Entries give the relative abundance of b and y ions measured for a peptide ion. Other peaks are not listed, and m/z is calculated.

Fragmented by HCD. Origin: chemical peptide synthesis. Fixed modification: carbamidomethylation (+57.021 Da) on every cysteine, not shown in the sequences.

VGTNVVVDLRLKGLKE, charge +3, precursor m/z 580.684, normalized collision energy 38
(148.0604 196) = y1; (157.0972 349) = b2; (258.1448 158) = b3; (276.1554 644) = y2; (372.1878 394) = b4
(389.2395 49) = y3; (446.2609 231) = y4; (471.2562 157) = b5; (478.8162 999) = y8++; (536.3297 153) = y9++
(570.3246 27) = b6; (574.3559 65) = y5; (585.8639 436) = y10++; (635.3981 754) = y11++; (684.9323 304) = y12++
(687.4399 50) = y6; (741.9537 183) = y13++; (792.4776 65) = y14++; (820.9883 215) = y15++; (843.5411 84) = y7
(956.6251 446) = y8; (1071.6521 331) = y9; (1170.7205 446) = y10; (1269.7889 357) = y11; (1351.8057 15) = b13
(1368.8573 41) = y12

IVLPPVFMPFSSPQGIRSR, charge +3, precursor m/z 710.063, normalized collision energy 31
(175.1190 22) = y1; (213.1598 518) = b2; (262.1510 6) = y2; (326.2438 54) = b3; (407.2381 7) = y7++
(423.2966 9) = b4; (450.7541 5) = y8++; (567.8044 4) = y10++; (588.3576 5) = y5; (616.3307 282) = y11++
(681.8510 91) = y12++; (755.3852 227) = y13++; (804.9194 98) = y14++; (853.4458 627) = y15++; (901.9722 999) = y16++
(958.5142 233) = y17++; (1008.0484 20) = y18++; (1231.6542 21) = y11

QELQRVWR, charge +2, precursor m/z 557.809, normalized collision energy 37
(175.1190 999) = y1; (258.1085 263) = b2; (361.1983 360) = y2; (371.1925 129) = b3; (372.7168 27) = y5++
(429.2589 713) = y6++; (460.2667 355) = y3; (493.7802 100) = y7++; (655.3522 153) = b5; (744.4264 35) = y5
(754.4206 191) = b6; (857.5104 41) = y6; (940.4999 190) = b7

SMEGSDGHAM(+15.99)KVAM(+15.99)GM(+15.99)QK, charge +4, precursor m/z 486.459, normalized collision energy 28
(147.1128 79) = y1; (219.0798 453) = b2; (348.1224 39) = b3; (349.1540 85) = y6++; (398.6882 23) = y7++
(427.2034 109) = y11+++; (446.2105 146) = y12+++; (462.7357 75) = y8++; (479.2282 116) = y4; (484.5528 101) = y13+++
(513.5635 175) = y14+++; (532.5707 999) = y15+++; (536.2534 109) = y9++; (571.7720 164) = y10++; (575.5848 821) = y16+++
(619.2650 71) = y17+++; (626.2637 129) = y5; (640.3014 73) = y11++; (668.8121 138) = y12++; (697.3008 271) = y6
(726.3256 72) = y13++; (769.8416 130) = y14++; (796.3692 68) = y7; (798.3524 178) = y15++

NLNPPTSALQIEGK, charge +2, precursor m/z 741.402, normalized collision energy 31
(147.1128 41) = y1; (204.1343 105) = y2; (228.1343 585) = b2; (333.1768 62) = y3; (342.1772 223) = b3
(439.2299 9) = b4; (446.2609 68) = y4; (522.2902 155) = y10++; (570.8166 999) = y11++; (574.3195 65) = y5
(627.8381 40) = y12++; (637.3304 11) = b6; (687.4036 67) = y6; (758.4407 66) = y7; (845.4727 103) = y8
(946.5204 102) = y9; (1043.5731 370) = y10; (1140.6259 997) = y11; (1254.6688 117) = y12

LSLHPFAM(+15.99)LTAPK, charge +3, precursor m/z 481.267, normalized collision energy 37
(147.1128 194) = y1; (201.1234 89) = b2; (244.1656 999) = y2; (315.2027 201) = y3; (383.7159 11) = b7++
(416.2504 188) = y4; (451.2664 112) = b4; (457.2336 18) = b8++; (496.2677 74) = y9++; (529.3344 129) = y5
(564.7972 30) = y10++; (676.3698 51) = y6; (695.3875 43) = b6; (747.4069 61) = y7; (766.4246 141) = b7
(894.4753 46) = y8; (913.4600 57) = b8; (991.5281 213) = y9

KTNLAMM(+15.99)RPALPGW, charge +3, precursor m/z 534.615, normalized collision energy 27
(205.0972 174) = y1; (230.1499 8) = b2; (262.1186 92) = y2; (344.1928 3) = b3; (359.1714 461) = y3
(457.2769 8) = b4; (472.2554 6) = y4; (481.7491 18) = b8++; (528.3140 7) = b5; (530.2755 4) = b9++
(543.2925 2) = y5; (565.7941 113) = b10++; (622.3361 999) = b11++; (640.3453 1) = y6; (670.8625 33) = b12++
(699.3732 381) = b13++; (806.3899 2) = b7; (962.4910 3) = b8; (1130.5809 2) = b10; (1243.6649 2) = b11

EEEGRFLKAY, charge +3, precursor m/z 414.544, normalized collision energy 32
(182.0812 999) = y1; (253.1183 493) = y2; (259.0925 31) = b2; (321.1865 11) = y5++; (381.2133 205) = y3
(399.2371 41) = y6++; (427.7478 549) = y7++; (492.2691 252) = y8++; (494.2973 40) = y4; (530.7747 17) = b9++
(556.7904 40) = y9++; (641.3657 16) = y5; (854.4883 22) = y7

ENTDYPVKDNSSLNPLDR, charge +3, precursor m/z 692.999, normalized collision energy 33
(175.1190 419) = y1; (244.0928 146) = b2; (250.6450 132) = y4++; (290.1459 94) = y2; (307.6665 24) = y5++
(345.1405 31) = b3; (403.2299 85) = y3; (460.1674 39) = b4; (474.2271 34) = b8++; (500.2827 999) = y4
(614.3256 546) = y5; (629.8229 495) = y11++; (679.3572 75) = y12++; (727.4097 243) = y6; (727.8835 497) = y13++
(809.4152 266) = y14++; (814.4418 252) = y7; (866.9286 52) = y15++; (901.4738 197) = y8; (917.4525 109) = y16++
(1015.5167 200) = y9; (1130.5437 359) = y10; (1258.6385 155) = y11; (1357.7070 50) = y12; (1454.7598 31) = y13

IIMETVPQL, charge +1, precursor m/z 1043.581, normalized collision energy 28
(227.1754 55) = b2; (260.1605 34) = y2; (357.2133 999) = y3; (358.2159 34) = b3; (456.2816 65) = y4
(487.2585 76) = b4; (588.3062 127) = b5; (687.3746 88) = b6

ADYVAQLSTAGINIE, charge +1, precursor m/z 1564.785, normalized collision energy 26
(449.2031 141) = b4; (520.2402 173) = b5; (648.2988 403) = b6; (717.3777 195) = y7; (761.3828 999) = b7
(804.4098 206) = y8; (848.4149 322) = b8; (917.4938 154) = y9; (949.4625 154) = b9; (1020.4996 363) = b10
(1045.5524 115) = y10; (1077.5211 621) = b11; (1116.5895 78) = y11; (1190.6052 315) = b12; (1304.6481 111) = b13
(1417.7322 401) = b14

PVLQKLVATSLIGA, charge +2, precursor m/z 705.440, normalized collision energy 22
(147.0764 24) = y2; (197.1284 82) = b2; (260.1605 241) = y3; (310.2125 49) = b3; (373.2445 37) = y4
(438.2711 49) = b4; (460.2766 112) = y5; (475.8053 22) = b9++; (519.3213 207) = b10++; (561.3243 82) = y6
(566.3661 21) = b5; (575.8633 999) = b11++; (632.4054 934) = b12++; (660.9161 295) = b13++; (679.4501 64) = b6
(731.4298 40) = y8; (778.5186 275) = b7; (849.5557 111) = b8; (950.6033 141) = b9; (1037.6354 43) = b10
(1100.6674 30) = y11; (1150.7194 232) = b11; (1213.7515 63) = y12; (1263.8035 27) = b12